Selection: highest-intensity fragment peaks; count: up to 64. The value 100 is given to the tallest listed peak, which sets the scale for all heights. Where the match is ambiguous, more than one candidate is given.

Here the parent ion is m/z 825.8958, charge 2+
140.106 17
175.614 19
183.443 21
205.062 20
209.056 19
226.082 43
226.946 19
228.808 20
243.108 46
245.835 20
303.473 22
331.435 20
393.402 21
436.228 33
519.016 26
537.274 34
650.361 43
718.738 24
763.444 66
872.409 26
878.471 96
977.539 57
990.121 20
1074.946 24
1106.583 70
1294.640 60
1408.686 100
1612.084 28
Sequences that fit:
#1 NQNGMEVDIITFGGR - very strong, 99%
Modifications: none
Molecular formula: C69H111N21O24S
Calculated monoisotopic mass: 1649.7832 Da
Mass error: -3.7 ppm
Bonds covered: 9 of 14
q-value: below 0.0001
Source protein: Aldose 1-epimerase (Fjoh_1122, A5FKW4)
Taxon: Flavobacterium johnsoniae
Precursor neutral mass: 1649.777 Da
Matched peaks: 436.228: y4, 537.274: y5, 650.361: y6, 763.444: y7, 878.471: y8, 977.539: y9, 1106.583: y10, 1294.640: y12, 1408.686: y13, 243.108: b2, 226.082: b2-NH3

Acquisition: Sample origin: Flavobacterium johnsoniae UW101. Sample conditions: strain: UW101; extract: SDS-PAGE gel bands, trypsin digest. Enzyme used for proteolysis: trypsin. Measured on Orbitrap Fusion Lumos.